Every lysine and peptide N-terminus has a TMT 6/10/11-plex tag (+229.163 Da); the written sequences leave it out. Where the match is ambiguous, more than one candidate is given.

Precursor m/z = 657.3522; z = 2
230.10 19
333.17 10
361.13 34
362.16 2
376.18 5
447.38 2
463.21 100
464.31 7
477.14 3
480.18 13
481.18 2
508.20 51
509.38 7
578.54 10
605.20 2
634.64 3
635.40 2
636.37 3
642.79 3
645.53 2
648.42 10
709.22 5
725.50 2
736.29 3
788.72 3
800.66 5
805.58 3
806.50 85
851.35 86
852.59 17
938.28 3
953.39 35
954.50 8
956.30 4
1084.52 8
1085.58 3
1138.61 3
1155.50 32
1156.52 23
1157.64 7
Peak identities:
376.18  y1
463.21  y2
709.22  y4
806.50  y5
953.39  y6
477.14  y6++
361.13  b1
508.20  b2
605.20  b3
736.29  b4
851.35  b5
938.28  b6
333.17  a1
480.18  a2
648.42  parent-H2O++
362.16  b1 M+1
464.31  y2 M+1
509.38  b2 M+1
954.50  y6 M+1
Ranking:
1. MFPMDSK, 0.99
Mods: only the fixed ones
Theoretical neutral mass: 1312.6925 Da
Precursor mass error: -2.0 ppm
Intensity explained: 75%
Bonds covered: 6 of 6
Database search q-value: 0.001
From protein: Nuclear receptor corepressor 1 (NCOR1, O75376)
Protein positions: 898-904
Observed mass: 1312.690 Da
Stretches of unproven order: none

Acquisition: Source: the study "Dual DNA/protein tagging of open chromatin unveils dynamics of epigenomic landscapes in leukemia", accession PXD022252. Sample species: Homo sapiens. Digested with trypsin. Run on LTQ Orbitrap, fragmented with CID. Expect fragment mass errors of up to 0.5 m/z.